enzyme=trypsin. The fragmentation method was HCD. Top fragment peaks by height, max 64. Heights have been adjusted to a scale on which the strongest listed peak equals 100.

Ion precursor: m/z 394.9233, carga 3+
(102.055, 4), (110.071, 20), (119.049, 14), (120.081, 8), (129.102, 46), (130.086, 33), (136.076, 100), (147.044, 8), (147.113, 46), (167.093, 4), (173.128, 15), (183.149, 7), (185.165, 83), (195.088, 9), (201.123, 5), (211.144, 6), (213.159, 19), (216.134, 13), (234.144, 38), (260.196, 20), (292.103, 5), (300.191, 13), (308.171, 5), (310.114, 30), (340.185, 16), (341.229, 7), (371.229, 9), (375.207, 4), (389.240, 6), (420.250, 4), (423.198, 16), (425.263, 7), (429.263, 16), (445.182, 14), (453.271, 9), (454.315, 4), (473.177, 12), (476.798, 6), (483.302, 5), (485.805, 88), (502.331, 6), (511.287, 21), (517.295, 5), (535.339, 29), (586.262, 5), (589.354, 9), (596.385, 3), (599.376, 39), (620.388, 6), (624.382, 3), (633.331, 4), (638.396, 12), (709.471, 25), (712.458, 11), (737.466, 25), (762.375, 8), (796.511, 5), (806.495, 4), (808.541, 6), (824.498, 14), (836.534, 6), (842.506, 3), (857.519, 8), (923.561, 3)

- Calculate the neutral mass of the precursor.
  Evaluating 3 × (m/z − 1.00728) gives 1181.748 Da.

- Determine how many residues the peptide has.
  11 residues.

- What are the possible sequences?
  1. LVIARLPSVSK | 99%

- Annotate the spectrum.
  485.805 [y9^2+], 185.165 [a2], 147.113 [y1], 129.102 [y1-18], 234.144 [y2], 130.086 [y1-17], 535.339 [y10^2+], 213.159 [b2], 429.263 [y8^2+], 216.134 [y2-18], 857.519 [y8], 341.229 [int IAR], 476.798 [y9-18^2+], 517.295 [y5], 454.315 [int IARL]
Probable second peptide in the scan: YDGHLPIEIK (3+, m/z 395.55): 260.196 [y2], 389.240 [y3], 473.177 [b4], 586.262 [b5], 599.376 [y5], 712.458 [y6]